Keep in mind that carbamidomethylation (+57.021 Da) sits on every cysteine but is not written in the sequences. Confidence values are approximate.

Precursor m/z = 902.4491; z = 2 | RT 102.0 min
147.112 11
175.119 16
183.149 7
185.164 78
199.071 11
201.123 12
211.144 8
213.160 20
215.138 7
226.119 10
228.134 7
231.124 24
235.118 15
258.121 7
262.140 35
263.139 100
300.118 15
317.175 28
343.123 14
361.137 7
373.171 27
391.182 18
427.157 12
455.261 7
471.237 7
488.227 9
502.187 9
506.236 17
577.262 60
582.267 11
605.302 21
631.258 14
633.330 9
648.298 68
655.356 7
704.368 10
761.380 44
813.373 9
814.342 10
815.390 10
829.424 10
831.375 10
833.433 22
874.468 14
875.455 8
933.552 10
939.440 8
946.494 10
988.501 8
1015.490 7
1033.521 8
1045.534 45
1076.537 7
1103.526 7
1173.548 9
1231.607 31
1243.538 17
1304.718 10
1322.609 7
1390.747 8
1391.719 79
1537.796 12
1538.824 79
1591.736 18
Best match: VISGSEWGNLLAWEDK
Estimated probability: 99%
Molecular formula: C82H122N20O26
Precursor mass error: -0.1 ppm
Neutral mass: 1802.884 Da
Residues the ladder does not order: V1-I2, S3-E6
Assignments:
147.112 11 y(1)
175.119 16 ?
183.149 7 ?
185.164 78 a(2)
199.071 11 ?
201.123 12 ?
211.144 8 ?
213.160 20 b(2)
215.138 7 ?
226.119 10 ?
228.134 7 ?
231.124 24 ?
235.118 15 ?
258.121 7 ?
262.140 35 y(2)
263.139 100 ?
300.118 15 ?
317.175 28 ?
343.123 14 ?
361.137 7 internal SGSE
373.171 27 y(3)-H2O
391.182 18 y(3)
427.157 12 ?
455.261 7 ?
471.237 7 internal WGNL
488.227 9 ?
502.187 9 ?
506.236 17 ?
577.262 60 y(4)
582.267 11 ?
605.302 21 ?
631.258 14 ?
633.330 9 ?
648.298 68 y(5)
655.356 7 ?
704.368 10 ?
761.380 44 y(6)
813.373 9 ?
814.342 10 ?
815.390 10 ?
829.424 10 ?
831.375 10 ?
833.433 22 ?
874.468 14 y(7)
875.455 8 ?
933.552 10 ?
939.440 8 ?
946.494 10 ?
988.501 8 y(8)
1015.490 7 ?
1033.521 8 ?
1045.534 45 y(9)
1076.537 7 ?
1103.526 7 ?
1173.548 9 ?
1231.607 31 y(10)
1243.538 17 ?
1304.718 10 ?
1322.609 7 ?
1390.747 8 ?
1391.719 79 ?
1537.796 12 ?
1538.824 79 ?
1591.736 18 y(14)

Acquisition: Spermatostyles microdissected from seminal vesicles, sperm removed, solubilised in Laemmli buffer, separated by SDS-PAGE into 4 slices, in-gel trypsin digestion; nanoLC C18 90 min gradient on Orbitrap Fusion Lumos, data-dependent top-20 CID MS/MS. The sample: organism: Cuerna striata; material: spermatostyles (pooled from several males); extract: SDS-PAGE gel slice, in-gel tryptic digest; fraction: gel slice 2. Protein cleavage by trypsin. Mass spectrometer: Orbitrap Fusion Lumos.